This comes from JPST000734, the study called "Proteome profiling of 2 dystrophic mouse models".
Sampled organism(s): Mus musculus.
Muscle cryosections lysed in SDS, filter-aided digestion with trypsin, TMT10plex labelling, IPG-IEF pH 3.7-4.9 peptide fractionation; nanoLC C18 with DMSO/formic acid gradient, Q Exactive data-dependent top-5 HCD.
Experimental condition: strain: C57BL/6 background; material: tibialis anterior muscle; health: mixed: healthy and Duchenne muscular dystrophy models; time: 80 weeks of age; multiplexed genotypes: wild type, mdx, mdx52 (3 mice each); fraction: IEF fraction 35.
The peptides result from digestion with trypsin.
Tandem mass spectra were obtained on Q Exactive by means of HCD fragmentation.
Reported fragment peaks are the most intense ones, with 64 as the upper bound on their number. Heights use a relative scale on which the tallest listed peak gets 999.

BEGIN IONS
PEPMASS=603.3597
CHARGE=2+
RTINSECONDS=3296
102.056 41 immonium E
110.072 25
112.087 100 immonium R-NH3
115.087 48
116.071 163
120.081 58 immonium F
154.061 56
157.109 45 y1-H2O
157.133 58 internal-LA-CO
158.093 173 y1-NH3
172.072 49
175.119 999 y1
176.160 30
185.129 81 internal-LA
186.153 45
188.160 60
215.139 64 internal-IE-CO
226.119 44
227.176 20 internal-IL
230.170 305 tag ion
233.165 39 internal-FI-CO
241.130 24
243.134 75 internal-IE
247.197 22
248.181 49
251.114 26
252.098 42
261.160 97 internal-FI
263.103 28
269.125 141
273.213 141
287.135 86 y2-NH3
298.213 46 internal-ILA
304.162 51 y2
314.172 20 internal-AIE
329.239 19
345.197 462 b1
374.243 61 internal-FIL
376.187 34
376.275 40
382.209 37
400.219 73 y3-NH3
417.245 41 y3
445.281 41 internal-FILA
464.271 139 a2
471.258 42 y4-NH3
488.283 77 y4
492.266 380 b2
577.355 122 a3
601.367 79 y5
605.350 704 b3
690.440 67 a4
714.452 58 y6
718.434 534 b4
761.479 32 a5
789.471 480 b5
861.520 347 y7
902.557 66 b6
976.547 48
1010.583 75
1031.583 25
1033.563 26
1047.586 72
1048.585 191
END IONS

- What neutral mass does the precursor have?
  1204.705 Da, which is the difference m/z − 1.00728 multiplied by 2.

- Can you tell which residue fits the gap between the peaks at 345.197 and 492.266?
  The gap equals 147.069 and corresponds to phenylalanine (F), which has a residue mass of 147.068.

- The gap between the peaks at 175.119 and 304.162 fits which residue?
  The spacing comes out at 129.043. That corresponds to glutamate (E), residue mass 129.043.

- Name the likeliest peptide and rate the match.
  #1 (+229.16)-DFILAIER, highly likely, 90%
#2 (+229.16)-DFLLALER, less likely, 5%
The I/L forms fit the peaks equally well.

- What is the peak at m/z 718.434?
  That's b4 at m/z 718.434, in other words the first 4 residues (DFIL), charge 1+.

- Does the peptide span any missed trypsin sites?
  Zero missed sites.

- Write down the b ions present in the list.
  b1, b2, b3, b4, b5 and b6.

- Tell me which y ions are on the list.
  y1, y2, y3, y4, y5, y6 and y7.